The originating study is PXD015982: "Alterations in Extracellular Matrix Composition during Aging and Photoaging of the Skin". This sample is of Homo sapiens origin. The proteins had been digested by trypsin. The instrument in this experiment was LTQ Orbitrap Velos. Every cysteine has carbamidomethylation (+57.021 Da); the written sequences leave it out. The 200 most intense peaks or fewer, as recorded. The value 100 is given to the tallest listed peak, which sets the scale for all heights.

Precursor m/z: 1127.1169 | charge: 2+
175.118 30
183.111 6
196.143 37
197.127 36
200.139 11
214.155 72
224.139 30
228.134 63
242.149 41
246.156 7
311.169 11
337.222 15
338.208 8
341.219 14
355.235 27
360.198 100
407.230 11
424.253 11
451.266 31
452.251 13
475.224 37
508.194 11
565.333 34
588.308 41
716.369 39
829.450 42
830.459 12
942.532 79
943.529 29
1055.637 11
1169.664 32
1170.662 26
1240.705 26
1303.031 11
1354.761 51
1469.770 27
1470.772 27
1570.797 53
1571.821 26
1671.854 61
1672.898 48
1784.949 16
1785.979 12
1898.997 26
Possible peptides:
1. QILNLTTDNANILLQIDNAR [99%]
Modifications: none
Molecular formula: C96H165N29O33
Monoisotopic mass: 2252.2125 Da
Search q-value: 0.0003
Protein: Keratin, type I cytoskeletal 10 (KRT10, P13645)
Residues: 209-228
Organism: Homo sapiens
Peptide ends: one end was not made by the enzyme
Marked peaks:
175.118 → y1
200.139 → LN-CO internal
214.155 → a2
224.139 → b2-H2O
228.134 → LN internal
242.149 → b2
246.156 → y2
337.222 → b3-H2O
338.208 → b3-NH3
341.219 → ILN internal
355.235 → b3
360.198 → y3
451.266 → b4-H2O
452.251 → b4-NH3
475.224 → y4
565.333 → b5-NH3
588.308 → y5
716.369 → y6
829.450 → y7
830.459 → y7+i
942.532 → y8
943.529 → y8+i
1169.664 → y10
1170.662 → y10+i
1240.705 → y11
1469.770 → y13
1470.772 → y13+i
1570.797 → y14
1671.854 → y15
1784.949 → y16
1898.997 → y17